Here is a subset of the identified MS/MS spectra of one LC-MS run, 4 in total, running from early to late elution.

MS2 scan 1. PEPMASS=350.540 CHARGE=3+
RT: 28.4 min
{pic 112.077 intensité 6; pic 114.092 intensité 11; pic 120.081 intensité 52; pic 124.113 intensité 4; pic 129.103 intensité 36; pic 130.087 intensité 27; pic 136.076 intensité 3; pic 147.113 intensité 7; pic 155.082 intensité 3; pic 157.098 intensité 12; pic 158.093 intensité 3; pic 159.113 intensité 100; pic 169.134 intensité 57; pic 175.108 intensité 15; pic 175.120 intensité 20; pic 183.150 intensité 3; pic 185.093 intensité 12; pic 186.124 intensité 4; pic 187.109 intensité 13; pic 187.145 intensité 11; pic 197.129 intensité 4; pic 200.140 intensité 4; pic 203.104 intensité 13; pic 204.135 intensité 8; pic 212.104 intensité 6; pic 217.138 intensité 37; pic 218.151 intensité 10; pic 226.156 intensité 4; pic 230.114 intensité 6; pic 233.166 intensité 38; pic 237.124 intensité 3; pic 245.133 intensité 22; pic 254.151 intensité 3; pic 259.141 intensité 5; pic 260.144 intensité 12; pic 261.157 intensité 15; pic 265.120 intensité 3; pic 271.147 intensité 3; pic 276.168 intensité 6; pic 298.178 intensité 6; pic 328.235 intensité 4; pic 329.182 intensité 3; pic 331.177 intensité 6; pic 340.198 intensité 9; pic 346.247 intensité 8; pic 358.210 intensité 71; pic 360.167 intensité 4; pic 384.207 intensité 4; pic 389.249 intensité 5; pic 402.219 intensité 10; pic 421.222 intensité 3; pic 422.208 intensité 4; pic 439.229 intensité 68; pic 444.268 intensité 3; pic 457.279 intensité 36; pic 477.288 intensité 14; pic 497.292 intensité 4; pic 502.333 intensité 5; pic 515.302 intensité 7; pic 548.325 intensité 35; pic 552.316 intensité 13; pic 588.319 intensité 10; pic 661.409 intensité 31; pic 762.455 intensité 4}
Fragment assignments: y1 +K (147.113) | y2 +A (218.151) | y3 +K (346.247) | y4 +M (477.288) | y5 +A (548.325) | y6 +L (661.409) | y7 +T (762.455) | b2 +SV (187.109) | y1-H2O (129.103) | y1-NH3 (130.087) | y2-H2O (200.140) | y3-H2O (328.235) | a2 (159.113) | internal AMKA (402.219) | internal LAMK (444.268)
Potential peptides:
1) SVTTLAMKAK, 0.99
Chemical formula: C45H84N12O14S; Taxon: Homo sapiens

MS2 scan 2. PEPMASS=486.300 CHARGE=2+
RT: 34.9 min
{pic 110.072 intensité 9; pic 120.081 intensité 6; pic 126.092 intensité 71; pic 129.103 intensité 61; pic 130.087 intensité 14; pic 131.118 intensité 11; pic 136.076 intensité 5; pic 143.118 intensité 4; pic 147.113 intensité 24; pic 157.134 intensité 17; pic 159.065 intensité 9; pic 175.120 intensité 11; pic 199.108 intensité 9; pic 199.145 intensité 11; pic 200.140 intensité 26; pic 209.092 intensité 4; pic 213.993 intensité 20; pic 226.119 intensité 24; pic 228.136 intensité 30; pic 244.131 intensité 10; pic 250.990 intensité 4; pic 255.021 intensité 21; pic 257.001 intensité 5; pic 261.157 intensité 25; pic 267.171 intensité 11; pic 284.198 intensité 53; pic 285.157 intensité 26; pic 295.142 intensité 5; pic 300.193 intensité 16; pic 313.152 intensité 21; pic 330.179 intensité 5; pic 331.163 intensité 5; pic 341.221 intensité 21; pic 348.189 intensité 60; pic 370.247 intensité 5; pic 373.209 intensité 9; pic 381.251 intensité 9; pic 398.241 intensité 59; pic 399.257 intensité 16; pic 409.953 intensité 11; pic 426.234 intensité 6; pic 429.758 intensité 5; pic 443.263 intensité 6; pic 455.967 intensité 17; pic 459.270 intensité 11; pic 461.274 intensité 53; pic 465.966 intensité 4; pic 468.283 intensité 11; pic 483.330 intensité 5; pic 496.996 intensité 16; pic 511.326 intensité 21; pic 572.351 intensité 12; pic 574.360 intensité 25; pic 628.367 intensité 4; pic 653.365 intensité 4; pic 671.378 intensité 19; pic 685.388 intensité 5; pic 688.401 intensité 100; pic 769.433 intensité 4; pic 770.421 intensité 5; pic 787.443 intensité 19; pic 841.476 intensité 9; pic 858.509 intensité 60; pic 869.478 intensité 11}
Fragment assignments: y1 +K (147.113) | y2 +N (261.157) | y3 +S (348.189) | y4 +L (461.274) | y5 +I (574.360) | y6 +N (688.401) | y7 +K[+42.0106] (858.509) | y7 2+ (429.758) | b2 +IK[+42.0106] (284.198) | b3 +N (398.241) | b4 +I (511.326) | y1-H2O (129.103) | y1-NH3 (130.087) | y2-NH3 (244.131) | y3-H2O (330.179) | y3-NH3 (331.163) | y4-H2O (443.263) | y6-NH3 (671.378) | y7-NH3 (841.476) | b2-NH3 (267.171) | a3 (370.247) | a4 (483.330) | internal NI-CO (200.140) | internal NI (228.136) | internal K[+42.0106]N (285.157) | internal NIL (341.221) | imm. K(ac)-NH3 (126.092) | imm. K(ac) (143.118)
Potential peptides:
1) IK[+42.0106]NILSNK, 0.90
2) [+42.0106]-IKNILSNK, 0.10
The peaks do not settle the modification site.
Chemical formula: C43H78N12O13; Taxon: Homo sapiens

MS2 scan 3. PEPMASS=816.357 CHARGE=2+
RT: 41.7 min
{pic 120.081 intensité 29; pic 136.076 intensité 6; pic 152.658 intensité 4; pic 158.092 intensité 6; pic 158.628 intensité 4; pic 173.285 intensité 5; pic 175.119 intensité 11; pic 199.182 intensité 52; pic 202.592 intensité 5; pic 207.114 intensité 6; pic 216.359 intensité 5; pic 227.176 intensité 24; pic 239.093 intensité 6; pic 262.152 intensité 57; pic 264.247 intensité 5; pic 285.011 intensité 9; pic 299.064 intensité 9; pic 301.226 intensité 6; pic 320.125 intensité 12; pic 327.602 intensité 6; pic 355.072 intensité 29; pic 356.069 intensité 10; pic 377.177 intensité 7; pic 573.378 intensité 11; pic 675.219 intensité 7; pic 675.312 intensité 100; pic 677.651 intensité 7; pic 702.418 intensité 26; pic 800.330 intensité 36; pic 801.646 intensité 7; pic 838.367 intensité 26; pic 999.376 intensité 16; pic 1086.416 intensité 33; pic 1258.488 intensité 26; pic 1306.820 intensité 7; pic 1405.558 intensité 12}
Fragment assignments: y1 +R (175.119) | y2 +S (262.152) | y3 +D (377.177) | y8 (999.376) | y9 +S (1086.416) | y11 +GD (1258.488) | y12 +F (1405.558) | b2 +IL (227.176) | y1-NH3 (158.092) | a2 (199.182) | internal FGD (320.125) | imm. F (120.081) | imm. Y (136.076)
Potential peptides:
1) ILFGDSC[+57.0215]YPSN[+0.9840]DSR, 0.99
Chemical formula: C69H102N18O26S; Taxon: Homo sapiens

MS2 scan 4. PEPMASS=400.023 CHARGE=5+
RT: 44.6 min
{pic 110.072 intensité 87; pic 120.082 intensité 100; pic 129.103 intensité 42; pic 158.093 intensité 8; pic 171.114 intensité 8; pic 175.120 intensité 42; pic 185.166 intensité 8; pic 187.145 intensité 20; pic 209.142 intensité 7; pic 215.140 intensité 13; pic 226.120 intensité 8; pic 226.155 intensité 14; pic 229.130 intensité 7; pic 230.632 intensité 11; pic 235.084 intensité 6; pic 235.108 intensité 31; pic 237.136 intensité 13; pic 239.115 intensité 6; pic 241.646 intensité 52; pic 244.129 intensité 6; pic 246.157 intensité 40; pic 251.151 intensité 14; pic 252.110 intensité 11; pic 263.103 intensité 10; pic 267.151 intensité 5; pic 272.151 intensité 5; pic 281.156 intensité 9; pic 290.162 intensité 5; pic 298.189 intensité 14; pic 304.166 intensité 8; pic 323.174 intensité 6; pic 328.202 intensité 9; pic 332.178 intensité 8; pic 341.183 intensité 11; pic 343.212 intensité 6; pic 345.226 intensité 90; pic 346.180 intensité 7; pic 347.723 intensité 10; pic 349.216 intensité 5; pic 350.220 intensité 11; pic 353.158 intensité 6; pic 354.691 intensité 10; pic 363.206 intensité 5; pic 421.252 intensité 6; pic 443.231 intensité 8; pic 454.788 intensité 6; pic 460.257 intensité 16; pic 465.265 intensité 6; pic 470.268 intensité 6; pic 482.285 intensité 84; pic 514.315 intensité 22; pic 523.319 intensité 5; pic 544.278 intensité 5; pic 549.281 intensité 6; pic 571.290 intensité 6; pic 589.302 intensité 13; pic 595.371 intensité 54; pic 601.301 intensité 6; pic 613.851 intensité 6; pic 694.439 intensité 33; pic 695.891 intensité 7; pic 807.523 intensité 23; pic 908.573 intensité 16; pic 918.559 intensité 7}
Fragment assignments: y1 +R (175.120) | y2 +A (246.157) | y3 +V (345.226) | y4 +H (482.285) | y4 2+ (241.646) | y5 +L (595.371) | y5 2+ (298.189) | y6 +V (694.439) | y6 2+ (347.723) | y7 +L (807.523) | y8 +T (908.573) | y8 2+ (454.788) | y9 2+ +H (523.319) | y9 3+ (349.216) | b5 (589.302) | y1-NH3 (158.093) | y2-NH3 (229.130) | y3-NH3 (328.202) | y9-H2O 2+ (514.315) | y12-NH3 2+ (695.891) | b5-H2O (571.290) | a2 (171.114) | internal TL-CO (187.145) | internal HV-CO (209.142) | internal TL (215.140) | internal PK (226.155) | internal DF-CO (235.108) | internal HV (237.136) | internal HT (239.115) | internal KD (244.129) | internal LH (251.151) | internal NH (252.110) | internal DF (263.103) | internal PKD (341.183) | internal VLH (350.220) | internal TNH (353.158) | imm. H (110.072) | imm. F (120.082)
Potential peptides:
1) TPKDFFTNHTLVLHVAR, 0.99
Chemical formula: C92H142N26O24; Taxon: Homo sapiens

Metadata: The sample derives from Homo sapiens. Cleavage enzyme: trypsin. Precursors were fragmented using HCD.